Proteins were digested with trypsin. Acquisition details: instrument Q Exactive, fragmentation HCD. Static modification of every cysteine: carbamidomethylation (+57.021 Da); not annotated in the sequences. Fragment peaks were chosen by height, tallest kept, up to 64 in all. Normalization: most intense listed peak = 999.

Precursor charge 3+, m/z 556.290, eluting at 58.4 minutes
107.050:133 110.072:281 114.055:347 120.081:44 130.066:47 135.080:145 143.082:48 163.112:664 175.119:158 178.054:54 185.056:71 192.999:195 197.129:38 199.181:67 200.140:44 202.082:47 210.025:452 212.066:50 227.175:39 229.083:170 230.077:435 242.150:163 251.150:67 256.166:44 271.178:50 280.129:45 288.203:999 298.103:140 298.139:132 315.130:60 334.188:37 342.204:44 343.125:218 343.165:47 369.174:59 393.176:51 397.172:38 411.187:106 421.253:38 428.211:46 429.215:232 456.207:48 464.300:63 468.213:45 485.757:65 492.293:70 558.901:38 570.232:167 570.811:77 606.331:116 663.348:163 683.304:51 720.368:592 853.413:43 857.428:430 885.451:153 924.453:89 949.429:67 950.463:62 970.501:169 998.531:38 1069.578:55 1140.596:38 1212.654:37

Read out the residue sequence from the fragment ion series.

Precursor neutral mass is 1665.848 Da (m/z 556.290, charge state 3+).

y fragments, read from the C-terminus, starting with one water and one proton (19.018):
y1 175.119: +156.101 = R
y2 288.203: +113.084 = L/I
y? 663.348: +375.145 = an unassigned stretch
y? 720.368: +57.020 = G
y? 857.428: +137.060 = H
y? 970.501: +113.073 = L/I
y? 1069.578: +99.077 = V
y? 1140.596: +71.018 = A
Between the last y ion and the whole peptide (MH+): 526.26 = an unassigned stretch

The b ladder begins at 1.007 (a proton) and is read from the N-terminus:
b1 114.055: +113.048 = A with the terminal +42.01
b2 229.083: +115.028 = D
b3 343.125: +114.042 = N
b4 456.207: +113.082 = L/I

From b 456.207, y 1140.596 and the neutral mass: 71.06 = A

Partial sequence: (ac)-ADNLAAVLHG{375.145}LR. L stands for leucine or isoleucine, which have the same mass.

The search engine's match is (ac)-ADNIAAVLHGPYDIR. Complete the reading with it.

375.145 = PYD (calculated 375.143)
The peptide's calculated mass is 1665.847 Da.

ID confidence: 0.99
Explained peaks: Imm-H (110.072); b1 (114.055); AA internal (143.082); y1 (175.119); DN-28 internal (202.082); b2 (229.083); DN internal (230.077); AAV internal (242.150); LH internal (251.150); IAA internal (256.166); y2-17 (271.178); y2 (288.203); a3 (315.130); b3 (343.125); AVLH internal (421.253); a4 (428.211); y7^2+ (429.215); b4 (456.207); y8^2+ (485.757); y10^2+ (570.811); y11^2+ (606.331); y5 (663.348); y6 (720.368); y7 (857.428); y8 (970.501); y9 (1069.578); y10 (1140.596)